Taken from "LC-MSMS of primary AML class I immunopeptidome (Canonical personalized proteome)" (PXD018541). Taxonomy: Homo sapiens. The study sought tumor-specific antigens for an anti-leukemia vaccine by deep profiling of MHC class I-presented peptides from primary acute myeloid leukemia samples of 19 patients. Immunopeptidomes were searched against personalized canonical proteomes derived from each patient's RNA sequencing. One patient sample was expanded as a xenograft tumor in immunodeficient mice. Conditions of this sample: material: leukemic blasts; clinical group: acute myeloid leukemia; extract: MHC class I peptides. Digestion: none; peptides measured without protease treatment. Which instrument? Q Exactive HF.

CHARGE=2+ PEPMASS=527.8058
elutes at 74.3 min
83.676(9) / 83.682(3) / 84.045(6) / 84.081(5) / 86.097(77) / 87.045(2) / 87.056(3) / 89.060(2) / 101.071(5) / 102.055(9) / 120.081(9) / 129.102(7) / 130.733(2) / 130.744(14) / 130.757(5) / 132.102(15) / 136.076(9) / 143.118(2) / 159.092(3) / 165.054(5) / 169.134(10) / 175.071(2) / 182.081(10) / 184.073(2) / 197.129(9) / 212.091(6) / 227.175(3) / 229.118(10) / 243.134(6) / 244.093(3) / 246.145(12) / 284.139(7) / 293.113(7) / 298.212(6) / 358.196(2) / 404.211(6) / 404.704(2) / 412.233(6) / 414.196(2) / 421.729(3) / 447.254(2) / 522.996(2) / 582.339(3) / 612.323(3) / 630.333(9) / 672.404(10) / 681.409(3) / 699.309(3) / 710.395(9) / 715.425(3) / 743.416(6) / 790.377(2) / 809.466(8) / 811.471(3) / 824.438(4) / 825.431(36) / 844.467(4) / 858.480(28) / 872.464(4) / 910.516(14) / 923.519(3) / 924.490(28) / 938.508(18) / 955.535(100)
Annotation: y1 +I = 132.102 | y2 +N = 246.145 | y6 = 672.404 | y7 +W = 858.480 | y8 +P = 955.535 | b2 +VP = 197.129 | b6 = 681.409 | b7 +Q = 809.466 | b8 +N = 923.519 | y2-NH3 = 229.118 | y8-NH3 = 938.508 | a2 = 169.134 | internal-PW = 284.139 | internal-PWK = 412.233 | internal-PWKGI = 582.339 | internal-PWKGIQ = 710.395 | imm. Q-NH3 = 84.045 | imm. K-NH3 = 84.081 | imm. L/I = 86.097 | imm. N = 87.056 | imm. Q = 101.071 | imm. W = 159.092
First choice: VPWKGIQNI 50% / VPWKGLQNI 50%
Neutral mass: 1053.597 Da